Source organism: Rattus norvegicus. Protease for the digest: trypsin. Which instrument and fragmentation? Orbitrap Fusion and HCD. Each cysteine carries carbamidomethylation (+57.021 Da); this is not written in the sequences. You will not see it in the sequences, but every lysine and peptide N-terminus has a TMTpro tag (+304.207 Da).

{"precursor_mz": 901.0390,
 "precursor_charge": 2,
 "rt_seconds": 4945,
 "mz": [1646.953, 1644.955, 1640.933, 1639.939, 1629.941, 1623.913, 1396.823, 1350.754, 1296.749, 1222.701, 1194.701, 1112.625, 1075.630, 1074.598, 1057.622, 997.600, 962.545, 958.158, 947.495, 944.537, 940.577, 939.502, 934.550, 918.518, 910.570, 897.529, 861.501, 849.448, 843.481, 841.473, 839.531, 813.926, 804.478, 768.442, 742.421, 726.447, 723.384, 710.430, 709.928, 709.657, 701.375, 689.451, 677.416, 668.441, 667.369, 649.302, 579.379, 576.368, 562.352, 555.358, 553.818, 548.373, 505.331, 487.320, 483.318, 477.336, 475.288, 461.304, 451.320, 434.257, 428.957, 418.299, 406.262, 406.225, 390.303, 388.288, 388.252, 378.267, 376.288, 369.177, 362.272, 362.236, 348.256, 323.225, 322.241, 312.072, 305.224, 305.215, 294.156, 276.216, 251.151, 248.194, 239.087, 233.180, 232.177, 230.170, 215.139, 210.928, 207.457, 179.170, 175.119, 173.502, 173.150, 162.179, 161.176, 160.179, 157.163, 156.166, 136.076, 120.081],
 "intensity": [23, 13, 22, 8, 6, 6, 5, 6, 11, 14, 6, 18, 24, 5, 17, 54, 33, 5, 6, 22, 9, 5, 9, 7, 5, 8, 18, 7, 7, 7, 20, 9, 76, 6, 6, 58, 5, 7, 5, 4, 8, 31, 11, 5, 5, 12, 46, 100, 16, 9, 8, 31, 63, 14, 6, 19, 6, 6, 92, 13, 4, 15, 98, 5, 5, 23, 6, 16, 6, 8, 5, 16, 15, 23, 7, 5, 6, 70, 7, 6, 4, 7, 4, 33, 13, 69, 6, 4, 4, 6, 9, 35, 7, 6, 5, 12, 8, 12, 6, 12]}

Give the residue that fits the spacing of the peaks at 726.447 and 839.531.
The gap is 113.084, which matches leucine or isoleucine (L/I), residue mass 113.084.

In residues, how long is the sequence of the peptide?
11 residues in total.

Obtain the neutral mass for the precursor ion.
It comes to 1800.063 Da, via (m/z − 1.00728) × 2.

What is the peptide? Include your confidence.
TVALDGTLFQK, confident

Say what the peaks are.
b3	576.368
b1	406.262
y1	451.320
b5	804.478
whole tag	305.215
b2	505.331
y3	726.447
y6	997.600
y2	579.379
b7	962.545
a3	548.373
b4	689.451
b8	1075.630
b7-18	944.537
y4	839.531
a2	477.336
y7	1112.625
b6	861.501
b8-18	1057.622
a1	378.267
y2-17	562.352
b9	1222.701
b2-18	487.320
imm(F)	120.081
y9	1296.749
y5	940.577
a7	934.550
TL internal	215.139
b10	1350.754
a9	1194.701

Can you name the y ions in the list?
y1, y2, y3, y4, y5, y6, y7 and y9.

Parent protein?
Structural maintenance of chromosomes protein 1A (Smc1a, Q9Z1M9), residues 638 to 648; number of other genes with the same peptide: 1.

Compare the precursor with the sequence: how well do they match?
The calculated m/z comes out at 901.0394, for an error of -0.4 ppm.

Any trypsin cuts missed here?
The peptide contains none.